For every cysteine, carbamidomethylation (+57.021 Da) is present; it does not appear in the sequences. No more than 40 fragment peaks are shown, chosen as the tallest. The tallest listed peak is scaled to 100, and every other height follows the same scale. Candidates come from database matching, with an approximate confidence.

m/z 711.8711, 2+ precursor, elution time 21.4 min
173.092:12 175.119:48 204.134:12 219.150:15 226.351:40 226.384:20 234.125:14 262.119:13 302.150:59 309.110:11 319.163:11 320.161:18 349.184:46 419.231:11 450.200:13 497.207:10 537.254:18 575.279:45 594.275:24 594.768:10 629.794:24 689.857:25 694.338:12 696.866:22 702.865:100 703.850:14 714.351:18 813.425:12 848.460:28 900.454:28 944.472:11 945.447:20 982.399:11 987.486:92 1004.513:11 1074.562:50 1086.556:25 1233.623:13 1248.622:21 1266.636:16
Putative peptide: ATFVSSVRPESSR
Posterior probability: 0.99
Runners-up: -
Molecular formula: C60H99N19O21 | Bonds covered: 6 of 12 | Source protein: Taperin (TPRN, Q4KMQ1) | Location: 637-649 | Taxon: Homo sapiens | Observed mass: 1421.728 Da
Fragment annotation:
  702.865 precursor-H2O++
  987.486 y9-NH3+
  302.150 b3-H2O+
  1074.562 b10+
  175.119 y1+
  349.184 y3+
  575.279 y5+
  848.460 b8+
  900.454 y8-NH3+
  1086.556 y10-NH3+
  1248.622 b12+
  320.161 b3+
  714.351 y6-NH3+
  1233.623 y11-NH3+
  173.092 b2+
  813.425 y7-NH3+
  1004.513 y9+
  419.231 b4+

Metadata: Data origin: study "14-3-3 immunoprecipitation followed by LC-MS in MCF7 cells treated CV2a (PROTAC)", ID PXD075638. Sample from Homo sapiens. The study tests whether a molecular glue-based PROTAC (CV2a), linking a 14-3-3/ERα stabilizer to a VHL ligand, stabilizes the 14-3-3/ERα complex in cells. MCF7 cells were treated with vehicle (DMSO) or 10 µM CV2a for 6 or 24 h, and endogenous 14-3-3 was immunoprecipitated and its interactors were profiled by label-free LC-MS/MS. Digestion: trypsin. Spectra from Orbitrap Exploris 480, fragmentation method HCD.